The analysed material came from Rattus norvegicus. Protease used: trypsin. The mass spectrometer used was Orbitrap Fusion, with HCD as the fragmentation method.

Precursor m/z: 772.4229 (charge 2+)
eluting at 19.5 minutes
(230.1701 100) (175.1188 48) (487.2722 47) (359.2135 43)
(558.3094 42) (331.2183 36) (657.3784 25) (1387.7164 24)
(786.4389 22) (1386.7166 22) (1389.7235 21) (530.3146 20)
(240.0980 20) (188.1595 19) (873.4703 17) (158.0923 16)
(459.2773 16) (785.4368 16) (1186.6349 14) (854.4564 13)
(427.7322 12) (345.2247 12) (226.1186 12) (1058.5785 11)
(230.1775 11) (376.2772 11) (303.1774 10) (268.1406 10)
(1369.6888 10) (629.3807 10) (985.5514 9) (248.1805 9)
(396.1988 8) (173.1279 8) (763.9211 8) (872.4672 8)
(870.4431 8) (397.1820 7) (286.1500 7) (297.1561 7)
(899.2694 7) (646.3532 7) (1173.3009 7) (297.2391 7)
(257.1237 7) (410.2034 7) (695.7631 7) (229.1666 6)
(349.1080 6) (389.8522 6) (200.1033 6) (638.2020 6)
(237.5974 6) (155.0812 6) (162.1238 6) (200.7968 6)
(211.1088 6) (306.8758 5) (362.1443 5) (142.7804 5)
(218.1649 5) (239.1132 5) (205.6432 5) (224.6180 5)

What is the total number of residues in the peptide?
It has 11 residues.

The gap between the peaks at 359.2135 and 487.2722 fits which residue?
Observed difference: 128.0587. Matching residue: glutamine (Q). Residue mass: 128.0586.

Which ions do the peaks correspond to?
  175.1188 y1
  303.1774 y2
  359.2135 b1
  487.2722 b2
  558.3094 b3
  657.3784 b4
  785.4368 b5
  872.4672 b6
  985.5514 b7
  158.0923 y1-NH3
  286.1500 y2-NH3
  870.4431 y7-NH3
  854.4564 b6-H2O
  331.2183 a1
  459.2773 a2
  530.3146 a3
  629.3807 a4
  200.1033 internal-QA
  257.1237 internal-QQ
  230.1701 tag ion

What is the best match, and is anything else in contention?
[TMT6plex]-EQAVQSLQQQR
Chance of being right: 99%

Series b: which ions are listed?
b1, b2, b3, b4, b5, b6 and b7.

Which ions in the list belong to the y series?
y1 and y2.

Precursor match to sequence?
Computed m/z 772.4231, giving -0.3 ppm error.